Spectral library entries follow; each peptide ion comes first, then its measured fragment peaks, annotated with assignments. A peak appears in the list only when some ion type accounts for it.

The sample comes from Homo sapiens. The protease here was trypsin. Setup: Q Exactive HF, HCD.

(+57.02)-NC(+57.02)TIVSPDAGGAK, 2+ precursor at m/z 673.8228
(129.102,26) y1-H2O;(130.086,4) y1-NH3;(133.044,15) imm(C(cam));(144.077,21) a1;(147.113,13) y1
(172.072,17) b1;(186.088,4) int. AGG;(187.144,16) int. TI-CO;(215.140,12) int. TI;(275.171,8) y3
(304.108,19) a2;(315.075,8) b2-NH3;(332.103,34) b2;(332.193,21) y4;(403.231,53) y5
(415.139,25) b3-H2O;(416.128,4) b3-NH3;(433.151,12) b3;(469.203,4) int. PDAGGA;(518.254,11) y6
(528.224,14) b4-H2O;(597.304,4) y7-H2O;(615.310,72) y7;(702.341,100) y8;(801.408,89) y9
(914.498,31) y10;(1015.541,41) y11
Certainty: fairly high, 90%

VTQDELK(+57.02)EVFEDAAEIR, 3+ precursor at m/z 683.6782
(173.128,33) a2;(175.119,27) y1;(183.113,9) b2-H2O;(187.072,14) int. DA;(201.124,24) b2
(212.103,8) int. TQ-H2O;(230.114,9) int. TQ;(244.092,8) int. QD;(245.076,13) int. DE;(277.118,8) int. FE
(288.203,42) y2;(373.136,10) int. QDE;(417.248,15) y3;(488.285,25) y4;(559.321,67) y5
(674.347,69) y6;(738.884,8) y12++;(785.378,12) y7-H2O;(803.392,68) y7;(860.930,13) y14++
(915.946,9) y15-H2O++;(916.447,17) y15-NH3++;(950.458,100) y8;(975.477,10) y16++;(1000.497,31) b8
(1049.525,40) y9;(1160.558,8) y10-H2O;(1178.566,50) y10;(1363.677,17) y11
Certainty: fairly high, 85%